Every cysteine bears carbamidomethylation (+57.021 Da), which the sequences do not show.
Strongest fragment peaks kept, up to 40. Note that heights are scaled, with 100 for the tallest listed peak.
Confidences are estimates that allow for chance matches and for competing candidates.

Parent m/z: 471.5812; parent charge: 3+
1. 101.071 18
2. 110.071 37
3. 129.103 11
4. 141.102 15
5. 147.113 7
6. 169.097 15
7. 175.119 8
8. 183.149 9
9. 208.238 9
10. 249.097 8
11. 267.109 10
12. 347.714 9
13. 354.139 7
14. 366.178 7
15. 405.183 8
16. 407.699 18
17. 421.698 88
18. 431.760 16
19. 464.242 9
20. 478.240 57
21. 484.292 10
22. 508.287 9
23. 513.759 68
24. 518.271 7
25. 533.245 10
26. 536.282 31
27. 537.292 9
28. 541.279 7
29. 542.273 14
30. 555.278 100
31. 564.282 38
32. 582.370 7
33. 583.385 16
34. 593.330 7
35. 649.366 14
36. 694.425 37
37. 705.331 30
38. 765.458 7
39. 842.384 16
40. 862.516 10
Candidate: RFNDTAHLATPLG (very high, 99%)
Molecular formula: C62H97N19O19 | Monoisotopic mass: 1411.7208 Da | Backbone bonds with an ion: 7 of 12 | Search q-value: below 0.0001 | Protein: Phosphoglycerate mutase (RAM_31260, A0A9R0P1P7) | Residues: 216-228 | Organism: Amycolatopsis mediterranei | Neutral mass: 1411.722 Da | Residues the ladder does not order: R1-F2, N3-D4, T5-A6, P11-G13
Peak annotations: {"555.278": "y11++", "421.698": "b7++", "513.759": "b9++", "478.240": "b8++", "564.282": "b10++", "110.071": "imm. H", "705.331": "b6+", "842.384": "b7+", "533.245": "b4+"}
Another precursor seems to contribute: EHVGLLQAGDPAPLHTVK, 4+, precursor 471.26. Ions: y1+ 147.113, b2+ 267.109, b3+ 366.178, b5+ 536.282, b6+ 649.366, y6+ 694.425, y7+ 765.458, y8+ 862.516

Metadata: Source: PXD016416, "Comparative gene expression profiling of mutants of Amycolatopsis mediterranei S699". The sample material stems from Amycolatopsis mediterranei S699. Recorded for this sample: material: cells. Digestion: trypsin. Measurements were performed with Q Exactive as the instrument.